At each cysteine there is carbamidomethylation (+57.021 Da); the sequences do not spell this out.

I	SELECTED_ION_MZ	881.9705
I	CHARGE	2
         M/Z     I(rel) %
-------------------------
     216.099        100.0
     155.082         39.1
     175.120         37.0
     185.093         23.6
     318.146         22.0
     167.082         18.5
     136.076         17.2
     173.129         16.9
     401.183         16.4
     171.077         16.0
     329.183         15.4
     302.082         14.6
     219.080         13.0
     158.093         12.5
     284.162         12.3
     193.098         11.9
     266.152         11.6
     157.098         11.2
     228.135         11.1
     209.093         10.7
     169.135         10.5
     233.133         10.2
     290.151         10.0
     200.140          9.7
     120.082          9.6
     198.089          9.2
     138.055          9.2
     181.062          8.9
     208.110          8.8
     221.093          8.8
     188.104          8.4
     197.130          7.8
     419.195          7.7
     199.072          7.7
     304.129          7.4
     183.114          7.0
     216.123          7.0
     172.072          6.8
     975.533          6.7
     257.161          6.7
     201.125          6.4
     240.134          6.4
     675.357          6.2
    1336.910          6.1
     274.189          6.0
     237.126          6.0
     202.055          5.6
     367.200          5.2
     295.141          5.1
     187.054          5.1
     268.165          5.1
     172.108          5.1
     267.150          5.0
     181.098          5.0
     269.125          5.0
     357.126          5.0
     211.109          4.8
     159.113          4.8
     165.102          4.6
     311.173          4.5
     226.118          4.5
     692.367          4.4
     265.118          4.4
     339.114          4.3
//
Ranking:
* TNLAM(ox)LQPSVPGYTVR (confidence 90%)
Explained intensity: 39%; Cleavages seen: 5 of 15; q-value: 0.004; From protein: phosphoenolpyruvate carboxykinase (GTP) (MGAL_10B018446, A0A8B6CG53); Taxon: Mytilus galloprovincialis; Precursor neutral mass: 1761.926 Da
Annotated peaks: 175.120 is y1 | 274.189 is y2 | 975.533 is y9 | 216.099 is b2 | 329.183 is b3 | 158.093 is y1-17 | 257.161 is y2-17 | 198.089 is b2-18 | 199.072 is b2-17 | 311.173 is b3-18 | 188.104 is a2 | 266.152 is int. PSV-18 | 284.162 is int. PSV | 318.146 is int. PGY | 419.195 is int. PGYT | 136.076 is Imm-Y

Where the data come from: Species: Mytilus galloprovincialis. Conditions of this sample: material: digestive gland. The enzyme used for digestion was trypsin. The data come from LTQ Orbitrap Velos.